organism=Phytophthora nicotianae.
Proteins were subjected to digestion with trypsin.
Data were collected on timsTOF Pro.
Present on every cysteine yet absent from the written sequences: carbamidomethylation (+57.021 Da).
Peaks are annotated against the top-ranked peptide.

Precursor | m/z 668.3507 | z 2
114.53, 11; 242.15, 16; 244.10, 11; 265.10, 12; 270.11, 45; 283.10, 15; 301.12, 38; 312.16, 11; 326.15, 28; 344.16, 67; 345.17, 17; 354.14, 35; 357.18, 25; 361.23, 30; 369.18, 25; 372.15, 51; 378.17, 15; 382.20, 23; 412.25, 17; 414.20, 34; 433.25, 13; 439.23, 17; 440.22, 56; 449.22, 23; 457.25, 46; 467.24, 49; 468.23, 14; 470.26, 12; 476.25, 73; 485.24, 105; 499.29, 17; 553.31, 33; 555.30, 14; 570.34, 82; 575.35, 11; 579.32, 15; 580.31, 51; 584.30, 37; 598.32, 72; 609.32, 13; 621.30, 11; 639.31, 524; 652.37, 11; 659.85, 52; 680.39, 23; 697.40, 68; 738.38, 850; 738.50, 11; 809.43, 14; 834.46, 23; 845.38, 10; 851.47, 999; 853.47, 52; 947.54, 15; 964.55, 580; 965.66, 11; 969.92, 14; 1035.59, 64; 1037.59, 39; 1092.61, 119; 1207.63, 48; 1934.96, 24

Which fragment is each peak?
361.23 y3 +VSR, 476.25 y4 +D, 639.31 y5 +Y, 738.38 y6 +V, 851.47 y7 +L, 964.55 y8 +L, 1035.59 y9 +A, 1092.61 y10 +G, 1207.63 y11 +D, 244.10 b3 +GAD, 301.12 b4 +G, 372.15 b5 +A, 485.24 b6 +L, 598.32 b7 +L, 697.40 b8 +V, 621.30 y5-H2O, 283.10 b4-H2O, 354.14 b5-H2O, 580.31 b7-H2O, 242.15 internal-GAL, 357.18 internal-DGAL

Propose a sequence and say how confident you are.
GADGALLVYDVSR (99%)

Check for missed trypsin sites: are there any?
Count: 0.